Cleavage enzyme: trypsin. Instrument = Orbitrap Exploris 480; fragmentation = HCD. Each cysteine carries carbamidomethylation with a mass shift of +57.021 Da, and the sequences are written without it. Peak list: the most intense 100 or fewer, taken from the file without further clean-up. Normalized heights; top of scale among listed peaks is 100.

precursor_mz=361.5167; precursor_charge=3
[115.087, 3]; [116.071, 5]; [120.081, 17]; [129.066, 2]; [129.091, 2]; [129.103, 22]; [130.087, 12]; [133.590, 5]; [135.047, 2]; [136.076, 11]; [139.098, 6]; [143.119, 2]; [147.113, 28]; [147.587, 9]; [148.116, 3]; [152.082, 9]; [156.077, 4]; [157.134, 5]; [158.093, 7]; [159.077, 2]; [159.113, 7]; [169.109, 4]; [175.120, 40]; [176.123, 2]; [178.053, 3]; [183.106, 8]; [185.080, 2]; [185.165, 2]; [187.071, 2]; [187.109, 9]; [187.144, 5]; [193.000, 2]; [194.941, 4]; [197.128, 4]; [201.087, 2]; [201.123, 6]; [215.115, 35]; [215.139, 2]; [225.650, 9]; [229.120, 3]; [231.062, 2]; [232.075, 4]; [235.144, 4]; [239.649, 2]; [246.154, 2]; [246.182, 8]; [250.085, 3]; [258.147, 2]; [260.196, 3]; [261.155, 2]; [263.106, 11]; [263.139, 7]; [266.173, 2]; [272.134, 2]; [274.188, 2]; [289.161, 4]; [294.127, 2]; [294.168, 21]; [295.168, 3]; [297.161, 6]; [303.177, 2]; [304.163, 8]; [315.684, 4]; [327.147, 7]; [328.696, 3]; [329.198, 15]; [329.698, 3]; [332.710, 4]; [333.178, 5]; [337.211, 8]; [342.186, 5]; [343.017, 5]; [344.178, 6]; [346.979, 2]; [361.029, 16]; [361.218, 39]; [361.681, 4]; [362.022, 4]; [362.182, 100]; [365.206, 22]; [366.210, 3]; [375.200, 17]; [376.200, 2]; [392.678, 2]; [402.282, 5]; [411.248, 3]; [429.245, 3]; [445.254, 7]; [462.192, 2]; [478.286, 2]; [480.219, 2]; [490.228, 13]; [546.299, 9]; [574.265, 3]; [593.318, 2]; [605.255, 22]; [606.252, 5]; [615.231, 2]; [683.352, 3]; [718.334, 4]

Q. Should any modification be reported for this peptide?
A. No, there is none to report.

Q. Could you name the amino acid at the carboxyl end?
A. Arginine, R.

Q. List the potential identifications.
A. RHALDDAER [0.99]

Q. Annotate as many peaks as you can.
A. 175.120 [y1]; 304.163 [y2]; 375.200 [y3]; 490.228 [y4]; 605.255 [y5]; 718.334 [y6]; 294.168 [b2]; 147.587 [b2²⁺]; 365.206 [b3]; 183.106 [b3²⁺]; 478.286 [b4]; 239.649 [b4²⁺]; 593.318 [b5]; 297.161 [b5²⁺]; 158.093 [y1-NH3]; 294.127 [y5-H2O²⁺]; 266.173 [a2]; 337.211 [a3]; 176.123 [y1 isotope]; 295.168 [b2 isotope]; 366.210 [b3 isotope]; 376.200 [y3 isotope]

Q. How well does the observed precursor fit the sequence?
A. The error is +1.7 ppm, given a calculated m/z of 361.5161.

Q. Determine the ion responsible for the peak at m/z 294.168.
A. The ion observed at m/z 294.168 is b2. It represents the first 2 residues (RH), charge 1+.